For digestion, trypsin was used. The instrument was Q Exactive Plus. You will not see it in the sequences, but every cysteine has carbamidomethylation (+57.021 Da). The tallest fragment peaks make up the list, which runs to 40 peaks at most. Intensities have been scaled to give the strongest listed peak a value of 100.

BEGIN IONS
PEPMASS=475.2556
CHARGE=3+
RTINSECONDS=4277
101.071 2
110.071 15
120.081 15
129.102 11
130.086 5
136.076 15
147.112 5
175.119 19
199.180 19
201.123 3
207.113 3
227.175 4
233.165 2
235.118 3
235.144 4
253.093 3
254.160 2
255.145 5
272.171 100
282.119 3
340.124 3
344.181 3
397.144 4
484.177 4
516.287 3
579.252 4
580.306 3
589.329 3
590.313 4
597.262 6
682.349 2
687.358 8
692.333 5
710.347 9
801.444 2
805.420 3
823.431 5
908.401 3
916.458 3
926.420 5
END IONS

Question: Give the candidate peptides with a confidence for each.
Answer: IIGSHDSLLTDPR
Probability correct: 0.99

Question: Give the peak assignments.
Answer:
* 175.12 = y1
* 272.17 = y2
* 801.44 = y7
* 227.18 = b2
* 710.35 = b7
* 823.43 = b8
* 254.16 = y2-H2O
* 255.15 = y2-NH3
* 692.33 = b7-H2O
* 805.42 = b8-H2O
* 199.18 = a2
* 682.35 = a7
* 201.12 = internal SL
* 253.09 = internal HD
* 282.12 = internal GSH
* 340.12 = internal SHD
* 397.14 = internal GSHD
* 110.07 = imm. H

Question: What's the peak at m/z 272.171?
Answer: The peak at m/z 272.171 comes from y2, that is, the last 2 residues (PR), charge 1+.